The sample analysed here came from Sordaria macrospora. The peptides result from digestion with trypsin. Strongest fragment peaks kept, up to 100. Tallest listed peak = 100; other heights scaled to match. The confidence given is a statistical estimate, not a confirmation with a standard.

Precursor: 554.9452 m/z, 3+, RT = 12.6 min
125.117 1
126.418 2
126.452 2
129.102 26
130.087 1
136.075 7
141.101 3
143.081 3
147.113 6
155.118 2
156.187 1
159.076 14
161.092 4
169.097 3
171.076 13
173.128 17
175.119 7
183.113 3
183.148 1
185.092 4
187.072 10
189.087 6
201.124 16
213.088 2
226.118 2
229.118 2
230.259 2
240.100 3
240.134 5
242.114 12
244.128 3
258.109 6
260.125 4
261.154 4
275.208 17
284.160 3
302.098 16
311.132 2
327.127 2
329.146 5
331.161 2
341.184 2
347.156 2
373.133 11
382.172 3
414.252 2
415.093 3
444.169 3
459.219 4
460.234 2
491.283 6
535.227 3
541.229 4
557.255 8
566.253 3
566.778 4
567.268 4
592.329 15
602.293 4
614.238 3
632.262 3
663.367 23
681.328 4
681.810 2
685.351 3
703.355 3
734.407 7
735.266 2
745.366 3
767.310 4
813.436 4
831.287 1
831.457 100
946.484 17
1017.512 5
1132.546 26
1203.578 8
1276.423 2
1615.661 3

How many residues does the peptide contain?
17 residues in total.

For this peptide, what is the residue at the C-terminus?
The residue is lysine (K).

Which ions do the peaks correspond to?
147.113 y1+, 275.208 y2+, 491.283 y4+, 592.329 y5+, 663.367 y6+, 734.407 y7+, 831.457 y8+, 946.484 y9+, 1017.512 y10+, 1132.546 y11+, 566.778 y11++, 1203.578 y12+, 602.293 y12++, 681.328 y14++, 201.124 b2+, 129.102 y1-H2O+, 130.087 y1-NH3+, 183.113 b2-H2O+, 284.160 b3-H2O+, 173.128 a2+, 141.101 int. PA-CO, 143.081 int. AA, 159.076 int. SA, 161.092 int. ST-CO, 169.097 int. PA, 171.076 int. ST-H2O, 185.092 int. DP-CO, 187.072 int. AN(+0.98), 189.087 int. ST, 213.088 int. DP, 240.134 int. PAA, 242.114 int. TSA-H2O, 244.128 int. DK, 258.109 int. AAN(+0.98), 260.125 int. TSA, 302.098 int. N(+0.98)AD, 329.146 int. AAN(+0.98)A, 331.161 int. TSAA, 341.184 int. PAAT, 347.156 int. STSA, 373.133 int. AN(+0.98)AD, 557.255 int. PAATTD

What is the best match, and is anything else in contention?
LSTSAAN(+0.98)ADPAATTDKK
Confidence in the match: almost certain, 99%
Could also be: none found

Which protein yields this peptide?
Uncharacterized protein (SMACR_01839, A0A8S9A0M4), residues 61 to 77.

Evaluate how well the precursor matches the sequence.
Calculated m/z: 554.9442; error: +1.8 ppm.

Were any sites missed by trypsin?
Missed cleavages: 1; C-terminal to K16.

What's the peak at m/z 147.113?
At m/z 147.113 the ion is y1+, which denotes the last residue (K), charge 1+.